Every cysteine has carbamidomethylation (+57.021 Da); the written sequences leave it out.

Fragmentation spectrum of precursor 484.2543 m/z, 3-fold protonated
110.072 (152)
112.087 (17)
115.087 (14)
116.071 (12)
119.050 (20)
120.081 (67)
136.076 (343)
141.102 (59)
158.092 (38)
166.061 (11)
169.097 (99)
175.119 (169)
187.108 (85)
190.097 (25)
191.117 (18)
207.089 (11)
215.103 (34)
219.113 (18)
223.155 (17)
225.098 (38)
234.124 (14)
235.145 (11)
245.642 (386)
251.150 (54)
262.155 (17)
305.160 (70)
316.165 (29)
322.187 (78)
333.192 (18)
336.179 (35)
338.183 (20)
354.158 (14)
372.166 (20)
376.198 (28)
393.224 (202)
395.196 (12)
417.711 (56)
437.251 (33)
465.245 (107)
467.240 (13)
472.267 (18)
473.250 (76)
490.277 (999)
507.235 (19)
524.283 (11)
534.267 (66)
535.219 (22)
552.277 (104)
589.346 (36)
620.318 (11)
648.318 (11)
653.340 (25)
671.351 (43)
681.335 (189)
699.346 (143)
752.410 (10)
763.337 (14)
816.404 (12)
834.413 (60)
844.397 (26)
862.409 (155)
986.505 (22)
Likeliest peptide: DVLHSFYVPAFR (favoured) / DVIHSFYVPAFR (outside chance)
These differ only by I and L, which have the same mass.
Matched peaks, assuming the first:
- 175.119: y1
- 322.187: y2
- 393.224: y3
- 490.277: y4
- 245.642: y4++
- 589.346: y5
- 752.410: y6
- 986.505: y8
- 215.103: b2
- 465.245: b4
- 552.277: b5
- 699.346: b6
- 862.409: b7
- 158.092: y1-NH3
- 305.160: y2-NH3
- 376.198: y3-NH3
- 472.267: y4-H2O
- 473.250: y4-NH3
- 534.267: b5-H2O
- 681.335: b6-H2O
- 844.397: b7-H2O
- 187.108: a2
- 437.251: a4
- 524.283: a5
- 671.351: a6
- 834.413: a7
- 141.102: PA-CO internal
- 169.097: PA internal
- 191.117: AF-CO internal
- 207.089: HS-H2O internal
- 219.113: AF internal
- 223.155: LH-CO internal
- 225.098: HS internal
- 251.150: LH internal
- 316.165: PAF internal
- 338.183: LHS internal
- 354.158: HSF-H2O internal
- 372.166: HSF internal
- 110.072: imm. H
- 112.087: imm. R-NH3
- 120.081: imm. F
- 136.076: imm. Y

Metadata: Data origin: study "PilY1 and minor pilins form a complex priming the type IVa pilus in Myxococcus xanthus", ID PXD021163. Sample origin: Myxococcus xanthus DK 1622. Conditions of this sample: strain: DK1622 derivative. Proteins were subjected to digestion with trypsin. Recorded on Q Exactive.